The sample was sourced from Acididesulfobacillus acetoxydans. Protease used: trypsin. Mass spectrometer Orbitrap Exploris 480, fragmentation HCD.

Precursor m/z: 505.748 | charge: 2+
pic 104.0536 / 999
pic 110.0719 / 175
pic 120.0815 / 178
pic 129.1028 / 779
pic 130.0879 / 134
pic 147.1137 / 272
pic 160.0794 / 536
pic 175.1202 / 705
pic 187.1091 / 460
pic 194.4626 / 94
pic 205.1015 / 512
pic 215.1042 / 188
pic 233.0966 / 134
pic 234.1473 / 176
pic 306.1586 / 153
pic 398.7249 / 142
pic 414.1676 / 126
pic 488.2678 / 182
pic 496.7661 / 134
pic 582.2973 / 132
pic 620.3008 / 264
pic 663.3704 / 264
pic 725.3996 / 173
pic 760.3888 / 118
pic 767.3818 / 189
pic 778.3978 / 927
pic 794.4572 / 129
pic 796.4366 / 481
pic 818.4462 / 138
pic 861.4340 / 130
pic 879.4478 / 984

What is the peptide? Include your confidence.
  MTDTNTLSK - almost certain, 99%

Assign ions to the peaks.
147.1137 -> y1; 234.1473 -> y2; 663.3704 -> y6; 778.3978 -> y7; 879.4478 -> y8; 233.0966 -> b2; 129.1028 -> y1-H2O; 130.0879 -> y1-NH3; 760.3888 -> y7-H2O; 861.4340 -> y8-H2O; 205.1015 -> a2; 104.0536 -> Imm-M

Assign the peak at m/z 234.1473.
You are looking at y2 at m/z 234.1473, which corresponds to the last 2 residues (SK), charge 1+.

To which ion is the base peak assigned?
m/z 104.0536 = Imm-M; the immonium ion of methionine.

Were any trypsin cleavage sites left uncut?
Zero missed sites.

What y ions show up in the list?
y1, y2, y6, y7 and y8.